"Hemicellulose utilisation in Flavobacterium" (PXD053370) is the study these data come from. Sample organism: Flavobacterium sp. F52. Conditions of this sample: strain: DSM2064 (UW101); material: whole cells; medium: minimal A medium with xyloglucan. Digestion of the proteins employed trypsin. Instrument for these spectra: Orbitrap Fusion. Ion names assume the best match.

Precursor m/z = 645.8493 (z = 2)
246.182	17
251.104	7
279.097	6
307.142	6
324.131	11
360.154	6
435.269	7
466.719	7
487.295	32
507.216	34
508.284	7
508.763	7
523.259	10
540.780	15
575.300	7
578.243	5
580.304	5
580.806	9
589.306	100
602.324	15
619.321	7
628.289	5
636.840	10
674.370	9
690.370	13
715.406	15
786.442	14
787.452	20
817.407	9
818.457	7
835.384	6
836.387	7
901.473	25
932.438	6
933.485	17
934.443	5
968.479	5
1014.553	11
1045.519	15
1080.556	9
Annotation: 246.182 (y2 +VK); 690.370 (y6); 818.457 (y7 +K); 933.485 (y8 +D); 1080.556 (y9 +F); 540.780 (y9²⁺); 589.306 (y10²⁺ +P); 817.407 (b7); 1045.519 (b9 +LD); 523.259 (b9²⁺); 580.304 (y10-H2O²⁺); 636.840 (p-H2O²⁺); 360.154 (int. PFD)
Suggested sequence: LPFDKTDLDVK - 0.99
PTMs: none | Molecular formula: C59H95N13O19 | Calculated monoisotopic mass: 1289.6867 Da | Matched intensity: 44% | Bonds covered: 7 of 10 | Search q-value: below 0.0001 | Precursor neutral mass: 1289.684 Da
Another precursor seems to contribute: DYIDALDPSKR (2+, m/z 646.83): 279.097 (b2); 487.295 (y4); 578.243 (b5); 602.324 (y5); 715.406 (y6); 786.442 (y7); 901.473 (y8); 1014.553 (y9)